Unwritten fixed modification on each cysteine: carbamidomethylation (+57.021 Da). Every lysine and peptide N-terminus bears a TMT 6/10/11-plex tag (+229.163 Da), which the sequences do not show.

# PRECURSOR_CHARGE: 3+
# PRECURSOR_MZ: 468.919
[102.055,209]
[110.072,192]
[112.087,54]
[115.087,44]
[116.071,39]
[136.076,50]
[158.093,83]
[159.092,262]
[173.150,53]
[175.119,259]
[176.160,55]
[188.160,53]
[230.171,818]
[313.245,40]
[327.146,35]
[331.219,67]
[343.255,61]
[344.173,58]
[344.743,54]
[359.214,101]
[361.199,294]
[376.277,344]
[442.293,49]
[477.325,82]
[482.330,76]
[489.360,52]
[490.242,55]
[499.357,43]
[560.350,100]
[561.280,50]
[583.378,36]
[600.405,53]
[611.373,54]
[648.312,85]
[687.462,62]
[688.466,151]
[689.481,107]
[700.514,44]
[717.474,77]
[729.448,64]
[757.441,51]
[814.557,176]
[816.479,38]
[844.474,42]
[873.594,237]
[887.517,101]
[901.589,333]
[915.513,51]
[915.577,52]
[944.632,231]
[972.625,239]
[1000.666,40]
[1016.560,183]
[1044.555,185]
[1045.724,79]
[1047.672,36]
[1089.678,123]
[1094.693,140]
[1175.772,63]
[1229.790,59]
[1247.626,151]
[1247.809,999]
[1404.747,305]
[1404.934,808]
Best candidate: LREESAEWR, probability 0.99
Mods: only the fixed ones
Elemental formula: C58[13C]4H98N17[15N]O19
Theoretical neutral mass: 1403.7360 Da
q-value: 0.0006
Protein match: Cytospin-A (SPECC1L, Q69YQ0)
Species: Homo sapiens
Measured neutral mass: 1403.735 Da
Fragment matches: 230.171: tag ion, 1404.747: p, 361.199: y2, 159.092: imm W, 175.119: y1, 102.055: imm E, 1044.555: b7, 1016.560: a7, 887.517: a6, 648.312: y5, 158.093: y1-NH3, 482.330: b2-NH3, 729.448: a4, 343.255: b1, 344.173: y2-NH3, 490.242: y3, 112.087: imm R-NH3, 611.373: b3-NH3, 600.405: a3, 757.441: b4, 915.513: b6, 561.280: y4, 499.357: b2, 844.474: b5, 816.479: a5

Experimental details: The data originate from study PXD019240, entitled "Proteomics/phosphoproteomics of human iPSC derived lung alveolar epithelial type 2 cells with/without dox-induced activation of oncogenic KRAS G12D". Source organism: Homo sapiens. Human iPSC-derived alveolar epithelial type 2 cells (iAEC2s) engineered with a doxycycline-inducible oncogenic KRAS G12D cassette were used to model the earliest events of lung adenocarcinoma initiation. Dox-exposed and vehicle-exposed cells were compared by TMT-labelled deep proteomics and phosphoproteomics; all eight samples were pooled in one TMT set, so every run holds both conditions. Conditions of this sample: strain: iPSC line with NKX2-1 GFP and SFTPC tdTomato reporters; material: iPSC-derived alveolar epithelial type 2 cells; genotype: doxycycline-inducible KRAS G12D in AAVS1; extract: whole proteome; tmt mix: doxycycline vs vehicle. Protein digestion was performed with trypsin. The instrument in this experiment was Q Exactive HF-X. Note that fragments of known charge are reported as if singly charged.